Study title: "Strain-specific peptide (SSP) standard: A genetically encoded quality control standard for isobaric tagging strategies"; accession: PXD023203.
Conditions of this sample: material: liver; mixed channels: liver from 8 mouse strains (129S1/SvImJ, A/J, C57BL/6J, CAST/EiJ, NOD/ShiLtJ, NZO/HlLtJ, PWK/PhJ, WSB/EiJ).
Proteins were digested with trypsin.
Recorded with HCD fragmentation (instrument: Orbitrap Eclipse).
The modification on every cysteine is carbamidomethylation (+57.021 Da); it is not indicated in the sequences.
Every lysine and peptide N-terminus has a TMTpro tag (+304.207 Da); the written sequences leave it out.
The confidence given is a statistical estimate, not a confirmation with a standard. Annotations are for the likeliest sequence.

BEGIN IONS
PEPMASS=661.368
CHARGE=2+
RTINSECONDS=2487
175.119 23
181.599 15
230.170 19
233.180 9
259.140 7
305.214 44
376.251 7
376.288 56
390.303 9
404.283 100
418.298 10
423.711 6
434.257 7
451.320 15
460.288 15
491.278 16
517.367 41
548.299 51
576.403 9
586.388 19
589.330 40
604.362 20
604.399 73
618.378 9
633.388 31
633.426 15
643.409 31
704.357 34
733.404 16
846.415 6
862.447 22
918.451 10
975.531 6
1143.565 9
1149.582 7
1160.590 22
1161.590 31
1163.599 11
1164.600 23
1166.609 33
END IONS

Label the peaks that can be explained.
b1 (404.28), a1 (376.29), intact tag (305.21), y5 (589.33), y6 (704.36), y1 (175.12), b5 (862.45), b4 (733.40), y4 (460.29), y8 (918.45), b3 (618.38), y2-NH3 (259.14), b6 (975.53)

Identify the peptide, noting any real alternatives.
  VVDDELATR | 99%

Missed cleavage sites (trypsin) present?
Missed sites: 0.

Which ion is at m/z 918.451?
The peak at m/z 918.451 comes from y8, that is, the last 8 residues (VDDELATR), charge 1+.